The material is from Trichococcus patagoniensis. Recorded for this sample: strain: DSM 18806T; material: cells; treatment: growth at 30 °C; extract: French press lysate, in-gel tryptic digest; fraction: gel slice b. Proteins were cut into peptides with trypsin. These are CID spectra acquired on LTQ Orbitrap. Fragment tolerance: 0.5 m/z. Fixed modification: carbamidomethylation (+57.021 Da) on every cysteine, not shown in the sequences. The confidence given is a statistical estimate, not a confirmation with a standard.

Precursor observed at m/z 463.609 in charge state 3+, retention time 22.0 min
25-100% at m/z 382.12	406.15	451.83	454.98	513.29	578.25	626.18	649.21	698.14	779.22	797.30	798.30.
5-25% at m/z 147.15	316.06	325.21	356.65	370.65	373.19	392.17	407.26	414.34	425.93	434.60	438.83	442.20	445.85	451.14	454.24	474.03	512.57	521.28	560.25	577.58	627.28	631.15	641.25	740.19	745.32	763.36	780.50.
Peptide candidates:
#1 SKIIAINAGSSSLK [99%]
PTMs: none; Molecular formula: C60H109N17O20; Theoretical neutral mass: 1387.8035 Da; Share of listed intensity explained: 54%; Backbone bonds with an ion: 7 of 13; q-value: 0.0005; Species: Trichococcus patagoniensis; Observed mass: 1387.805 Da; Residues the ladder does not order: S1-I4, S10-L13
Fragment annotation: y_1 (147.15); y_5 (521.28); y_6 (578.25); y_7 (649.21); y_7^2+ (325.21); y_8 (763.36); y_8^2+ (382.12); y_9^2+ (438.83); b_4 (442.20); b_5 (513.29); b_6 (626.18); b_7^2+ (370.65); b_8^2+ (406.15); y_6-H2O (560.25); y_8-H2O (745.32); b_9-H2O^2+ (425.93); b_9^2+ or y_13^3+ (434.60); b_6 13C (627.28)